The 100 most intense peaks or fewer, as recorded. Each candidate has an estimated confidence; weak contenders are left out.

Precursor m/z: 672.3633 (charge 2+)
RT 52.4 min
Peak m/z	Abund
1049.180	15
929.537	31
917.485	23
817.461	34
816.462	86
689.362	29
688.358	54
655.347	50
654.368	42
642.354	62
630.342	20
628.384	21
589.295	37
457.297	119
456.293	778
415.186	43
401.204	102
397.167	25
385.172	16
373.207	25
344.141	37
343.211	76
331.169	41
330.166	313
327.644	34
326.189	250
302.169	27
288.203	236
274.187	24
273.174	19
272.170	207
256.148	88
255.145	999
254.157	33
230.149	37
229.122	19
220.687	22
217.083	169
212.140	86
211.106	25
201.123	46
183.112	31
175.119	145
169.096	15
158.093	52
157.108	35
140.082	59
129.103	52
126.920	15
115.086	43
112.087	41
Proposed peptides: {"EVDAIKVEGDLR": "99%"}
Chemical formula: C57H98N16O21
Matched intensity: 20%
Taxon: Streptococcus pneumoniae
Observed mass: 1342.712 Da
Fragment ions: y1 at 175.12, y2 at 288.20, y5 at 589.30, y6 at 688.36, y7 at 816.46, y8 at 929.54, b2 at 229.12, b3 at 344.14, b4 at 415.19, y1-H2O at 157.11, y1-NH3 at 158.09, b2-H2O at 211.11, b4-H2O at 397.17, a2 at 201.12, R-NH3 immonium at 112.09, y6 13C at 689.36, y7 13C at 817.46

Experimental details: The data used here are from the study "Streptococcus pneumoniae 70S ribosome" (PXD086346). Taxon: Streptococcus pneumoniae TIGR4. Experimental condition: strain: TIGR4; material: purified 70S ribosome; extract: in-gel trypsin digest, three gel slices. Digestion enzyme: trypsin. Acquisition instrument: Q Exactive HF.